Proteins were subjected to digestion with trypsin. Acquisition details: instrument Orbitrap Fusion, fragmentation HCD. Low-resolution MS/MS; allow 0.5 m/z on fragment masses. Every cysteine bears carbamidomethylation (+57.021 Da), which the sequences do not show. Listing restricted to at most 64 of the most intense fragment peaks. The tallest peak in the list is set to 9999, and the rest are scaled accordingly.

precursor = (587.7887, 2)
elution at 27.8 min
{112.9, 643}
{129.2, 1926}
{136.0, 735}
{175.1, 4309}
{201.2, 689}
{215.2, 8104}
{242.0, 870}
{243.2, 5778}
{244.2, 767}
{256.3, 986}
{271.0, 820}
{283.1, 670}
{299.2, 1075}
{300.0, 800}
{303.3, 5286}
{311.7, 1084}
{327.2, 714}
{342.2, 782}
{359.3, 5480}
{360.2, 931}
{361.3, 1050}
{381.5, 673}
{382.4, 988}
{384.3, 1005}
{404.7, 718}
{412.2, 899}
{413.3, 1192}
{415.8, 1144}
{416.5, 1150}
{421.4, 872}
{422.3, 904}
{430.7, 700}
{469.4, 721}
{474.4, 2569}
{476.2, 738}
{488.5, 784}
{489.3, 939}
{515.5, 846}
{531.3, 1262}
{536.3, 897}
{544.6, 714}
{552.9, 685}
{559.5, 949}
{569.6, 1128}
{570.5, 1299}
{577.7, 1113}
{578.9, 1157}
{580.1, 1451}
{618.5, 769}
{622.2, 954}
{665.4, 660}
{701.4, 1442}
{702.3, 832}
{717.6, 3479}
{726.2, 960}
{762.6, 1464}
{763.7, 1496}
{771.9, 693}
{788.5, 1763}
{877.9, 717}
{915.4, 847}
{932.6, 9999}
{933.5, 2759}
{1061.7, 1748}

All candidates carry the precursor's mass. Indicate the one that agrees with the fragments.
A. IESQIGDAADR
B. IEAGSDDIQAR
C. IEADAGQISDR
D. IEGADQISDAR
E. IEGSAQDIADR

E, peptide IEGSAQDIADR.

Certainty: 0.99
Annotation:
ion	m/z
y1	175.1
a2	215.2
b2	243.2
y6 2+ or a4	359.3
y3	361.3
y4	474.4
y10 2+	531.3
p-H2O 2+	578.9
b7	701.4
b7 13C	702.3
y6	717.6
y7	788.5
y9	932.6
y9 13C	933.5
y10	1061.7